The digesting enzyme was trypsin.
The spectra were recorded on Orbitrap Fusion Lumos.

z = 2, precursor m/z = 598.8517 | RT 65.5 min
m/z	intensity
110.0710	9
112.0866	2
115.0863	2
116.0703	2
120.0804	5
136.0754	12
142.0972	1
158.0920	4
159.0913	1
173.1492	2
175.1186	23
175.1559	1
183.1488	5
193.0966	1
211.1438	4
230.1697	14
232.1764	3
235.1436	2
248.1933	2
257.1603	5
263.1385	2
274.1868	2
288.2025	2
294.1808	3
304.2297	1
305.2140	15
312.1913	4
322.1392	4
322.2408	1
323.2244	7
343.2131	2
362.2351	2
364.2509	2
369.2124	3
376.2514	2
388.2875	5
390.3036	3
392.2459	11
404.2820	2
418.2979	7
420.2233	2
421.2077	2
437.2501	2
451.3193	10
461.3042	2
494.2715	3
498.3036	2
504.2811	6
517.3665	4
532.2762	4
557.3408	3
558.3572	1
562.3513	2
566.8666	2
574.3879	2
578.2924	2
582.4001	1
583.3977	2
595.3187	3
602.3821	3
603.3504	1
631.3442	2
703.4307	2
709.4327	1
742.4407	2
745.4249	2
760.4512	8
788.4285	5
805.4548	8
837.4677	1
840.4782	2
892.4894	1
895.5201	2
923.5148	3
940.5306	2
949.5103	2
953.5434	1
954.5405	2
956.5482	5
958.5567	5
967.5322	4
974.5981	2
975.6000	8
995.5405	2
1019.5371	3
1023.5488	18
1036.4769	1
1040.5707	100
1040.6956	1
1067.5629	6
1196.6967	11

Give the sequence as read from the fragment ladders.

Since the precursor at m/z 598.8517 has charge 2+, its neutral mass is 1195.689 Da.

Beginning at water plus a proton (19.018), read the y ions from the C-terminus:
y1 175.1186: +156.1008 = R
y2 274.1868: +99.0682 = V
y3 437.2501: +163.0633 = Y
y4 494.2715: +57.0214 = G
y5 595.3187: +101.0472 = T
y7 805.4548: +210.1361 = possibly L/I + P
Delta (MH+ - last y): 391.24 = S with the terminal +304.21

b series, read from the N-terminus, starting from a proton (1.007):
b1 392.2459: +391.2386 = S with the terminal +304.21
b3 602.3821: +210.1362 = possibly L/I + P
b4 703.4307: +101.0486 = T
b5 760.4512: +57.0205 = G
b6 923.5148: +163.0636 = Y
From: last b ion; to: whole peptide (MH+ - H2O); difference: 255.17 = possibly R + V

So far the sequence reads [TMTpro]-S[210.1362 Da]TGYVR, with masses in place of the unread parts.

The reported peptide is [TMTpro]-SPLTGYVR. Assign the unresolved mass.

210.1362 Da is PL, whose residues add up to 210.137.
Total: 1195.689 Da calculated, 1195.689 Da from the precursor.

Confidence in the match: high
Fragment annotation: 175.12: y1, 305.21: cleaved tag, 136.08: imm Y, 1196.70: prec, 392.25: b1, 805.45: y7, 760.45: b5, 788.43: y7-NH3, 257.16: y2-NH3, 158.09: y1-NH3, 322.14: internal TGY, 532.28: internal PLTGY, 312.19: internal PLT, 923.51: b6, 595.32: y5, 602.38: b3, 294.18: internal PLT-H2O, 369.21: internal PLTG, 494.27: y4, 274.19: y2, 364.25: a1, 631.34: internal PLTGYV, 574.39: a3, 895.52: a6, 420.22: y3-NH3, 578.29: y5-NH3, 703.43: b4, 112.09: imm R-NH3, 437.25: y3, 742.44: b5-H2O, 421.21: internal TGYV, 461.30: a2